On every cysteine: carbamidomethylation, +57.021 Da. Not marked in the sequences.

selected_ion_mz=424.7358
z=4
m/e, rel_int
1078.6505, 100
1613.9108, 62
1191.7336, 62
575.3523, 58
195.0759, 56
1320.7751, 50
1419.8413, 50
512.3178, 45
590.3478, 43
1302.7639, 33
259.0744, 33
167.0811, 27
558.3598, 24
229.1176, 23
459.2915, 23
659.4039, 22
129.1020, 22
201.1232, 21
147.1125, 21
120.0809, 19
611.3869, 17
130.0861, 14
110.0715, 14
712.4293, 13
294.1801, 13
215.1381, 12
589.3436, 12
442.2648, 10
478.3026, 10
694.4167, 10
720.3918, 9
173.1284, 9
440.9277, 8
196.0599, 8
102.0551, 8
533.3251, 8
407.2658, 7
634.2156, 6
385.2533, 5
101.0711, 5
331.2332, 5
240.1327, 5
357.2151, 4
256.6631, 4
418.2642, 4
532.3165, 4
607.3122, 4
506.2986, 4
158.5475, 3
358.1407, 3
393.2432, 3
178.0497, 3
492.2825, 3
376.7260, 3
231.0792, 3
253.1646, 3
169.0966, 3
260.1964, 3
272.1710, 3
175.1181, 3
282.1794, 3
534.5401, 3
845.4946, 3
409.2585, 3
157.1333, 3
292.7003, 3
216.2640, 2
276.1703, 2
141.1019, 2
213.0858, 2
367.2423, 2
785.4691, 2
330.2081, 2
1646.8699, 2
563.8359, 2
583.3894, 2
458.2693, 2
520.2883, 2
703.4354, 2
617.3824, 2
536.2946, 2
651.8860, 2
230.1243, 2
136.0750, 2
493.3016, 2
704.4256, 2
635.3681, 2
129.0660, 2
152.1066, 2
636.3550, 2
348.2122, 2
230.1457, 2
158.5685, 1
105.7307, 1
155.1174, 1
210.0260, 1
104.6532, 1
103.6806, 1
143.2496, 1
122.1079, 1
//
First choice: EM(ox)VELPLRHPALFK (confident, 99%)
Modified residues: oxidation on M2
Molecular formula: C78H126N20O20S
Monoisotopic mass: 1694.9178 Da
Precursor error: -2.2 ppm
Intensity explained: 52%
Bond coverage: 9 of 13
Source protein: Transitional endoplasmic reticulum ATPase (VCP, P55072)
Position in protein: 218-231
Protein's organism: Homo sapiens
Identified fragments: 147.11 y1 | 294.18 y2 | 407.27 y3 | 478.30 y4 | 575.35 y5 | 1078.65 y9 | 1191.73 y10 | 1320.78 y11 | 440.93 y11 3+ | 1419.84 y12 | 129.10 y1-H2O | 130.09 y1-NH3 | 276.17 y2-H2O | 1302.76 y11-H2O | 651.89 y11-H2O 2+ | 213.09 b2-CH4SO | 259.07 b2-H2O | 358.14 b3-H2O | 102.06 a1 | 141.10 PA-CO internal | 169.10 PA internal | 201.12 VE-CO internal | 229.12 VE internal | 282.18 PAL internal | 367.24 PLR internal | 110.07 imm H | 120.08 imm F

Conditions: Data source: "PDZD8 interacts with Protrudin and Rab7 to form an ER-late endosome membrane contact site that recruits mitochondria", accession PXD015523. Biological source: Homo sapiens. Conditions of this sample: strain: HCT116; material: cells; treatment: DSP crosslinking; extract: immunoprecipitation, on-bead tryptic digest. Proteins were subjected to digestion with trypsin. Measurements were performed with Q Exactive Plus as the instrument. Fragments with a clear isotope pattern were recalculated as singly charged ions.